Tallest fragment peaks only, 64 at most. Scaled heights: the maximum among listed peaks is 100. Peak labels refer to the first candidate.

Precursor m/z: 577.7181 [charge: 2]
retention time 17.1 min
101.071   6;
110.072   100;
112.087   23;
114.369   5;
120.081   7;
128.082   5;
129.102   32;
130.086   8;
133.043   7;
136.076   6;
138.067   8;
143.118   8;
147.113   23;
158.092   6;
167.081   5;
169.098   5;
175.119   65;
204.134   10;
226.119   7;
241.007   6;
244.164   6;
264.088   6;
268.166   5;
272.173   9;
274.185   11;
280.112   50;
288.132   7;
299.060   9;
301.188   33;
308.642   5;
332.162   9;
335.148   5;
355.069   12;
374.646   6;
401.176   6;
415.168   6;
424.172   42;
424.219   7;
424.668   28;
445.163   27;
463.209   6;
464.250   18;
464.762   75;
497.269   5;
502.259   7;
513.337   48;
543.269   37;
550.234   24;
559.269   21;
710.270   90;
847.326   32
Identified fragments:
mz,ion
175.12,y1 +R
335.15,y2 +C[+57.0215]
463.21,y3 +Q
550.23,y4 +S
710.27,y5 +C[+57.0215]
847.33,y6 +H
424.17,y6²⁺
445.16,b3 +C[+57.0215]FH
158.09,y1-NH3
415.17,y6-H2O²⁺
133.04,a1
280.11,a2
101.07,imm Q
110.07,imm H
112.09,imm R-NH3
120.08,imm F
Proposed sequence: C[+57.0215]FHC[+57.0215]SQC[+57.0215]R (prob. 0.99)
Modifications: carbamidomethylation on C1, carbamidomethylation on C4 and carbamidomethylation on C7
Elemental formula: C44H67N17O14S3
Calculated monoisotopic mass: 1153.4216 Da
Mass error: +0.1 ppm
Bond coverage: 6 of 7
Species: Homo sapiens
Measured neutral mass: 1153.422 Da
Stretches of unproven order: C1-F2

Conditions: The origin of the sample is Homo sapiens. The spectra were recorded with HCD fragmentation.